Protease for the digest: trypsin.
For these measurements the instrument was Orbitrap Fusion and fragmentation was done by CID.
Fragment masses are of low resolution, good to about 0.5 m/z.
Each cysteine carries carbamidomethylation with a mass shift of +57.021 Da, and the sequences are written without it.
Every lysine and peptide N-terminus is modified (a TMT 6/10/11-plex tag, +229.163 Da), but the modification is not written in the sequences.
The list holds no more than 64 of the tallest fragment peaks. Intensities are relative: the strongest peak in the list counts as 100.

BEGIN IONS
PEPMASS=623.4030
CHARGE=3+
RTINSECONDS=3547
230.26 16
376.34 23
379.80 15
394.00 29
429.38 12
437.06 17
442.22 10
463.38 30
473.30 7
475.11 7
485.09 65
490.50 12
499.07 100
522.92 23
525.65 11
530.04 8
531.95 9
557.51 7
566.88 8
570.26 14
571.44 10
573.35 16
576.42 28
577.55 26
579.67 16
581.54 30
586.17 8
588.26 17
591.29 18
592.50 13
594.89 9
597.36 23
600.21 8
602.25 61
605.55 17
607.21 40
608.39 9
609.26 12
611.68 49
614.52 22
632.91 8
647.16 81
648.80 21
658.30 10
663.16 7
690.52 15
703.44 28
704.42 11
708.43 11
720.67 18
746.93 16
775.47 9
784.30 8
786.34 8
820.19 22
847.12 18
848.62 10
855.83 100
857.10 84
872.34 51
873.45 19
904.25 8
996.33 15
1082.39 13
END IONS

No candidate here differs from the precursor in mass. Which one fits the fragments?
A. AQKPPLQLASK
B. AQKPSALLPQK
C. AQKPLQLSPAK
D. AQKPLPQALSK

AQKPLPQALSK, choice D.

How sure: 0.99
Fragment ions: {"y1": 376.34, "b3++": 394.00, "b2": 429.38, "y6++": 437.06, "b4++": 442.22, "y2": 463.38, "b5++": 499.07, "y3": 576.42, "b7++": 611.68, "b8++": 647.16, "b9++": 703.44, "y9++": 720.67, "b10++": 746.93, "y5": 775.47}